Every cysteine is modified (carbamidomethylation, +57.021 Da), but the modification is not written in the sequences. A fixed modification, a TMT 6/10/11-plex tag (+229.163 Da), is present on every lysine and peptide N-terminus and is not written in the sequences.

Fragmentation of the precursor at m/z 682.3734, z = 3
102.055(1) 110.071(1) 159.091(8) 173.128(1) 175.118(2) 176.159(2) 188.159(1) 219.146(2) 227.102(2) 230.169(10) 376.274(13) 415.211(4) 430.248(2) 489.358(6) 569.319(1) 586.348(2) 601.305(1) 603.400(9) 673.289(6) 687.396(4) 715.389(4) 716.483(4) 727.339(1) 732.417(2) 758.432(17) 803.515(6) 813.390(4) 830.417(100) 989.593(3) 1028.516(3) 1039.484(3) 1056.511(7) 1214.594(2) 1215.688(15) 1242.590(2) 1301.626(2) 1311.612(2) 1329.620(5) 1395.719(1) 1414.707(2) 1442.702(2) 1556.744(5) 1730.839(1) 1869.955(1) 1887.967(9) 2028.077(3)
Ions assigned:
376.274: y1 +K
489.358: y2 +I
603.400: y3 +N
716.483: y4 +L
803.515: y5 +S
989.593: y6 +W
1215.688: y8 +PE
430.248: b2 +AE
586.348: b3 +R
715.389: b4 +E
830.417: b5 +D
1056.511: b7 +PE
1242.590: b8 +W
1329.620: b9 +S
1442.702: b10 +L
1556.744: b11 +N
569.319: b3-NH3
813.390: b5-NH3
1039.484: b7-NH3
1311.612: b9-H2O
687.396: a4
1028.516: a7
1214.594: a8
1301.626: a9
1414.707: a10
227.102: internal PE
727.339: internal PEWSLN
102.055: immonium E
159.091: immonium W
230.169: intact tag
Candidate peptides:
  AEREDPEWSLNIK (0.99)
Theoretical neutral mass: 2044.0995 Da; Bond coverage: 10 of 12; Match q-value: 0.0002; From protein: Vitellogenin (NEMVEDRAFT_v1g205229, A7S177); Location: 192-204; Neutral mass: 2044.098 Da

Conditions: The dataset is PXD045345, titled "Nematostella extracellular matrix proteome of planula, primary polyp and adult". The sample was taken from Nematostella vectensis. Conditions of this sample: material: decellularized mesoglea (extracellular matrix). The enzyme used for digestion was trypsin. Instrument for these spectra: Q Exactive.